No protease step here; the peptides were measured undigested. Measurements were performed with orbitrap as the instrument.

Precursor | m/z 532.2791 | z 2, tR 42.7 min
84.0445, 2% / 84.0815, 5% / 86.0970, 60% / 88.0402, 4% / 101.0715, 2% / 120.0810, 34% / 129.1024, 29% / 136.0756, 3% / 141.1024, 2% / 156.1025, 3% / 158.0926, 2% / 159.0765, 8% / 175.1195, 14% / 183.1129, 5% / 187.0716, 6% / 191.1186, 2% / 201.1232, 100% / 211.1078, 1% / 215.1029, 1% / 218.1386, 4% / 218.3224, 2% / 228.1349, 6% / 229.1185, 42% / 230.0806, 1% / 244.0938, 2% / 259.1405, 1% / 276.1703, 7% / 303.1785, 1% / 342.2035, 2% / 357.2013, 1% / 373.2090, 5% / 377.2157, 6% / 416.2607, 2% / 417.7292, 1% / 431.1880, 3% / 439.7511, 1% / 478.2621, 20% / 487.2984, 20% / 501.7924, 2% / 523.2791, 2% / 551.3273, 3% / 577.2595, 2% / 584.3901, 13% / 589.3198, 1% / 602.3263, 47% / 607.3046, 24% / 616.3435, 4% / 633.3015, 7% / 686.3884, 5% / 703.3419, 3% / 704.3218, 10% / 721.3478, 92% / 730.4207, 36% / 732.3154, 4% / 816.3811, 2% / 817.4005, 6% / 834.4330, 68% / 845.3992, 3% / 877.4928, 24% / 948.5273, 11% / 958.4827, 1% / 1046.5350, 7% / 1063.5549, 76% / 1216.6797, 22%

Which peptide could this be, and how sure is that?
DAFKDALQR
Estimated confidence: secure, 99%

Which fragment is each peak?
84.0445 -> immonium Q-NH3, 84.0815 -> immonium K-NH3, 86.0970 -> immonium L/I, 88.0402 -> a1, 101.0715 -> immonium Q, 120.0810 -> immonium F, 158.0926 -> y1-NH3, 159.0765 -> a2, 175.1195 -> y1, 187.0716 -> b2, 303.1785 -> y2, 357.2013 -> y6-NH3(2+), 416.2607 -> y3, 487.2984 -> y4, 523.2791 -> precursor-H2O(2+), 577.2595 -> b5, 602.3263 -> y5, 730.4207 -> y6, 877.4928 -> y7, 948.5273 -> y8, 1063.5549 -> precursor

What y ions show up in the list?
y1, y2, y3, y4, y5, y6, y7 and y8.

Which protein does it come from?
Far upstream element-binding protein 1 (FUBP1, Q96AE4), residues 29 to 37.